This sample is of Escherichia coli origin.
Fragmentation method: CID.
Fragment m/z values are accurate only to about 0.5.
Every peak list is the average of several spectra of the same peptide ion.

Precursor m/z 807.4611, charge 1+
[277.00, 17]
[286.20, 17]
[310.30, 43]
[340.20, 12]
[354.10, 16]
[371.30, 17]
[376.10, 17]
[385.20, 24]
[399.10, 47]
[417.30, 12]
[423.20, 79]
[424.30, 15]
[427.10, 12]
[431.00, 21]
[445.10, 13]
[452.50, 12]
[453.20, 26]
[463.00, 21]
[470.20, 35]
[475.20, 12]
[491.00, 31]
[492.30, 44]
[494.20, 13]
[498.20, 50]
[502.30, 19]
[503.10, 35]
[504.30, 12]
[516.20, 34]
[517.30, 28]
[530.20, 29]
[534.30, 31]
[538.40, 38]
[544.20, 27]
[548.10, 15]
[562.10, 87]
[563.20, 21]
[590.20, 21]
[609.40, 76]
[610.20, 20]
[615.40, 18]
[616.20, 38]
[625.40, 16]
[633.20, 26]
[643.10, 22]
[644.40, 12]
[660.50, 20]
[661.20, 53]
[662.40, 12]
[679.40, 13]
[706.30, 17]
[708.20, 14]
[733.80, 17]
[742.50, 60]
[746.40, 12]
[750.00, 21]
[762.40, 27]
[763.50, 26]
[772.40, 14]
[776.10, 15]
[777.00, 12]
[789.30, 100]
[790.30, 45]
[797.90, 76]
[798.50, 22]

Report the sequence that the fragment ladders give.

For the precursor at m/z 807.4611 in charge state 1+, the neutral mass is 806.454 Da.

Reading from the C-terminal end, the y series starts at water plus a proton (19.018):
y2 310.30: +291.28 = a gap that may be K/Q + Y (this step gives no order)
y3 423.20: +112.90 = L/I
y4 538.40: +115.20 = D
y5 609.40: +71.00 = A
MH+ minus the last y ion: 198.06 = a gap that may be P + T, or V + V (this step gives no order)

b series | from N-terminus | start H+ (1.007):
b? 385.20: +384.19 = a gap of unknown composition
b? 498.20: +113.00 = L/I
b? 661.20: +163.00 = Y
Interval from the last b ion to the full peptide (MH+ less H2O): 128.25 = K/Q

From these steps alone: [198.06 Da]ADLY(K/Q). Mass does not tell L from I, so L stands for either.

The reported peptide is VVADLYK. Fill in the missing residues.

- VV: calculated 198.137, observed 198.06
Total: 806.454 Da calculated, 806.454 Da from the precursor.

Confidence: 0.99
Annotated peaks: 310.30 (y2) | 385.20 (b4) | 423.20 (y3) | 424.30 (y3+i) | 470.20 (a5) | 498.20 (b5) | 538.40 (y4) | 609.40 (y5) | 661.20 (b6)